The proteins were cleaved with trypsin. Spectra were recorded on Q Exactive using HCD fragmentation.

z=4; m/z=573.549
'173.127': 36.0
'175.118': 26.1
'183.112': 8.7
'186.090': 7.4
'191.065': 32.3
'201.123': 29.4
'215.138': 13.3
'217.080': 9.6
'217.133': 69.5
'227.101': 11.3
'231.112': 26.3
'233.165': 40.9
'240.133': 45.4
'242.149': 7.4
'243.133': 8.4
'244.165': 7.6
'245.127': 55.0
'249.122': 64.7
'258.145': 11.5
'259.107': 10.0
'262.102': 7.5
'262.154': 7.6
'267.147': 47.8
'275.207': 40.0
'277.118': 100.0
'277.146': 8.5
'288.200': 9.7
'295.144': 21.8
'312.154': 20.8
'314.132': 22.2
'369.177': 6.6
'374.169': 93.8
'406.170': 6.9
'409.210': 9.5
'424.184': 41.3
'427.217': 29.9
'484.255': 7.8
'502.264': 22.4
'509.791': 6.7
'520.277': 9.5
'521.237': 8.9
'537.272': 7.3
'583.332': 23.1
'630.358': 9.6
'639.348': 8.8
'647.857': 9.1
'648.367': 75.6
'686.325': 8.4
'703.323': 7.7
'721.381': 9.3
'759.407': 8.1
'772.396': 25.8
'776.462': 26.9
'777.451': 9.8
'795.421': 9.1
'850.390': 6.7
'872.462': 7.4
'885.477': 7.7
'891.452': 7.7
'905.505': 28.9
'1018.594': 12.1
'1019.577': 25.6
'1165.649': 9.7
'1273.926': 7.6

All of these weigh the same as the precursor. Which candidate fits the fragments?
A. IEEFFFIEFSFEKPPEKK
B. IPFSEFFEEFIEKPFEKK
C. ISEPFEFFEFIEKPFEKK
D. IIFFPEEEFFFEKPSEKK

The answer is C.

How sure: very high
Assigned peaks: 173.127 = a2; 183.112 = b2-H2O; 201.123 = b2; 275.207 = y2; 312.154 = b3-H2O; 314.132 = int SEP; 374.169 = int EPF; 409.210 = b4-H2O; 424.184 = int FEF; 427.217 = b4; 502.264 = int EKPF; 509.791 = y8(2+); 521.237 = int PFEF; 537.272 = int FEFI; 583.332 = y9(2+); 630.358 = y5-H2O; 639.348 = y10-NH3(2+); 647.857 = y10(2+); 648.367 = y5; 703.323 = b6; 721.381 = y11(2+); 776.462 = y6; 850.390 = b7; 905.505 = y7; 1018.594 = y8; 1165.649 = y9